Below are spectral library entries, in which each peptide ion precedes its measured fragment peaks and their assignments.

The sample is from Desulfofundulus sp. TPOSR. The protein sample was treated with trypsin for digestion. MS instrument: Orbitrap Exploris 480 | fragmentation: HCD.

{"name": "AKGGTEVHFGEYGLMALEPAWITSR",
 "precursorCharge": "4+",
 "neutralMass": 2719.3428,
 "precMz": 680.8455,
 "peak_list": [[102.055,15,"immonium E"],[104.053,18,"immonium M"],[105.852,2],[110.072,5,"immonium H"],[120.082,6,"immonium F"],[129.103,12],[136.076,3,"immonium Y"],[141.103,9,"internal PA-28"],[142.062,2],[157.134,6,"internal AL-28"],[159.092,9,"immonium W"],[169.098,9,"internal PA"],[175.091,2],[175.120,3,"y1"],[185.130,5,"internal AL"],[200.141,5,"b2"],[215.140,3,"internal IT"],[222.241,2],[228.136,2],[243.136,7,"internal LE"],[257.050,2],[262.155,2,"y2"],[314.177,1,"b4"],[316.173,2,"internal LMA"],[323.176,2,"y5-17^2"],[355.179,5,"internal PAW"],[358.166,2],[363.202,10,"y3"],[415.732,37,"y7^2"],[415.798,3],[468.267,2],[476.285,18,"y4"],[528.363,2],[557.272,2,"b11^2"],[558.342,2],[567.340,3],[572.318,2,"y10^2"],[608.832,2],[624.814,2],[625.358,2],[631.327,2],[632.937,5],[638.804,2,"b12^2"],[639.321,2],[643.350,2,"b7"],[662.364,27,"y5"],[665.846,2],[667.315,24,"b13^2"],[672.390,2],[672.876,3],[709.858,19],[714.855,2,"b14-18^2"],[715.354,4,"b14-17^2"],[723.694,4],[723.857,63,"b14^2"],[733.406,15,"y6"],[743.380,4],[745.384,2],[751.379,8],[759.400,3],[759.887,4],[775.387,5],[780.402,4,"b8"],[780.894,3],[786.806,2],[789.377,38,"b15^2"],[810.898,3],[811.410,4],[813.431,3,"y7-17"],[815.902,4,"b16-18^2"],[817.416,2],[824.897,36,"b16^2"],[830.455,100,"y7"],[843.347,3],[846.427,2],[867.942,2],[871.923,4],[881.446,5,"b17^2"],[881.954,7,"b17^2 13C"],[900.388,5],[905.559,4],[927.468,4,"b9"],[936.500,3],[941.488,3,"y8-18"],[945.965,5,"b18^2"],[948.906,3],[959.496,15,"y8"],[1030.524,2,"y18-18^2"],[1072.586,6,"y9"],[1134.529,2],[1135.478,2],[1143.631,4,"y10"],[1220.592,2],[1247.588,3],[1281.087,2],[1333.630,2,"b13"],[1378.639,3],[1446.720,3,"b14"],[1449.686,3],[2795.253,2]]}
Certainty: 0.99

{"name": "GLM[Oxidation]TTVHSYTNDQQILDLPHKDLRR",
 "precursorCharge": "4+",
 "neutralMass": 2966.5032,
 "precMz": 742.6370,
 "peak_list": [[101.071,15,"immonium Q"],[110.071,10,"immonium H"],[129.103,9],[136.076,9,"immonium Y"],[143.119,93,"a2"],[171.113,29,"b2"],[175.120,21,"y1"],[222.655,5,"y3^2"],[240.097,5],[244.093,5,"internal DQ"],[249.089,6],[257.124,7,"internal QQ"],[318.150,12,"b3"],[403.159,10],[444.306,14,"y3"],[461.276,18,"y7^2"],[461.769,7],[496.292,10],[502.227,6,"b5-18"],[516.246,4],[517.817,91,"y8^2"],[538.640,5],[538.979,13],[539.306,6],[566.812,5,"y9-17^2"],[574.739,5],[575.331,34,"y9^2"],[583.744,5],[586.269,4],[614.314,6],[631.873,95,"y10^2"],[659.791,5,"b12-18^2"],[660.284,5,"b12-17^2"],[668.800,9,"b12^2"],[670.824,7],[679.893,7,"y11-17^2"],[688.416,100,"y11^2"],[689.904,5],[722.375,7],[724.312,7,"b13-17^2"],[733.875,6],[734.361,41],[737.066,43],[744.921,7],[752.445,74,"y12^2"],[756.356,6],[769.922,13],[770.405,6],[777.730,5],[778.074,9],[778.391,8],[783.745,16,"y19^3"],[796.848,5,"b14^2"],[797.344,7,"b14^2 13C"],[798.951,5],[799.439,5],[807.960,25,"y13-17^2"],[816.476,27,"y13^2"],[816.756,5,"y20^3"],[816.953,17],[826.438,5],[836.364,4],[850.431,5],[854.974,34],[872.448,5],[873.990,15,"y14^2"],[878.136,10],[884.136,31,"y22^3"],[897.451,7],[904.519,13,"y7-17"],[904.997,9],[906.123,6],[906.477,8],[911.806,10],[921.473,6],[921.789,6],[922.475,7],[927.142,11],[927.473,26],[931.002,12,"y15^2"],[933.129,37,"y23^3"],[937.388,5],[981.537,16,"y16^2"],[982.515,6],[986.042,13],[1006.447,7],[1010.528,4],[1019.431,5],[1034.607,6,"y8"],[1063.069,9,"y17^2"],[1064.047,6],[1098.048,4,"y18-17^2"],[1098.570,8],[1106.586,26,"y18^2"],[1107.564,19],[1166.522,6],[1175.115,11,"y19^2"],[1221.547,5,"b11"],[1336.576,9,"b12"],[1464.628,5,"b13"]]}
Certainty: 0.99

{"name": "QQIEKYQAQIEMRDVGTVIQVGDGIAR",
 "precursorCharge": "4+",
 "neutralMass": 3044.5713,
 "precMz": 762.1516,
 "peak_list": [[101.071,25,"a1"],[110.072,6],[116.071,11],[120.081,8],[129.103,23],[136.077,14,"immonium Y"],[175.120,8,"y1"],[185.166,6],[200.140,5],[213.089,6],[223.110,9],[237.137,4],[240.099,6,"b2-17"],[242.152,10,"internal QI"],[246.158,5,"y2"],[251.105,5],[257.126,7,"b2"],[399.222,9,"y8-18^2"],[399.717,5,"y8-17^2"],[408.212,5],[416.264,28,"y4"],[464.768,5,"y9^2"],[521.285,10],[531.295,11,"y5"],[588.313,100,"y6"],[662.002,7],[667.675,16],[670.373,5],[671.360,6],[673.665,5,"b17^3"],[685.697,5],[687.381,64,"y7"],[695.027,6],[700.377,5,"y14^2"],[700.699,8],[729.723,5],[745.409,5],[746.159,7],[753.403,9],[753.656,5],[753.897,14],[757.402,5],[757.669,5],[757.905,9,"parent-17^4"],[758.153,8,"parent-17^4 13C"],[777.426,5],[781.400,5],[798.418,16,"y8-17"],[815.438,51,"y8"],[850.455,6],[856.464,5],[861.818,12],[874.451,6],[878.446,5],[886.998,9],[887.487,10],[893.483,9],[908.477,7,"y17^2"],[915.470,6],[916.179,6],[922.480,10],[928.533,14,"y9"],[930.506,7,"y25^3"],[930.818,7],[931.182,5],[931.488,6],[936.530,7],[937.485,5],[959.486,5,"b16^2"],[965.032,8,"y18^2"],[971.487,6,"b8-18"],[973.524,6],[979.015,7],[987.510,5],[988.026,7],[991.995,6],[992.500,17],[1001.011,20,"b17-18^2"],[1001.495,36,"b17-17^2"],[1010.009,13,"b17^2"],[1010.531,13],[1021.534,5],[1028.029,5],[1028.541,11],[1029.537,15],[1037.048,6],[1037.530,8],[1042.025,16],[1045.544,6],[1050.535,27,"b18-18^2"],[1052.520,7],[1059.572,31],[1060.050,26],[1103.077,7],[1107.081,8,"b19-18^2"],[1107.581,14,"b19-17^2"],[1116.081,8,"b19^2"],[1116.587,12,"b19^2 13C"],[1138.922,6],[1171.612,6,"b20-17^2"]]}
Certainty: 0.99